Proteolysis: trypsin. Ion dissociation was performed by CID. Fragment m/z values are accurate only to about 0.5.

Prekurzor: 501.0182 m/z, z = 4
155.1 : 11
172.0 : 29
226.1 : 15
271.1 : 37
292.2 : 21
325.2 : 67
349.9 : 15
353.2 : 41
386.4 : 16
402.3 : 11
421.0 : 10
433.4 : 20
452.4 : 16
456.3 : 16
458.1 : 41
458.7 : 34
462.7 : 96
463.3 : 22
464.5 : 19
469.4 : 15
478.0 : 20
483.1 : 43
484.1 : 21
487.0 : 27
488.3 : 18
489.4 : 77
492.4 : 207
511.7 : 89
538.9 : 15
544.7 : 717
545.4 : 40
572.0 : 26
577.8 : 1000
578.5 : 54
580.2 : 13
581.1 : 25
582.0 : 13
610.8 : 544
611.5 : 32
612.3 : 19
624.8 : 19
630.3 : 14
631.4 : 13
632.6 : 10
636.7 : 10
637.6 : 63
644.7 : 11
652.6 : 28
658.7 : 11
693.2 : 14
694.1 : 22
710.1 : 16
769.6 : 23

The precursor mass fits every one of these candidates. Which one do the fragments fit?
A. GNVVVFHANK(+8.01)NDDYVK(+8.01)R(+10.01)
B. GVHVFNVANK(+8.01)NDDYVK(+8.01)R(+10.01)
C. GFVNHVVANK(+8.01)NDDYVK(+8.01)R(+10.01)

Pick A, GNVVVFHANK(+8.01)NDDYVK(+8.01)R(+10.01). The b and y ion matches total 15 for A, 9 for B and 8 for C.

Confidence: 99%
What each peak is:
mz,ion
292.2,y4²⁺
462.7,y11³⁺
511.7,y12³⁺
544.7,y13³⁺
577.8,y14³⁺
610.8,y15³⁺
172.0,b2
271.1,b3
652.6,b12²⁺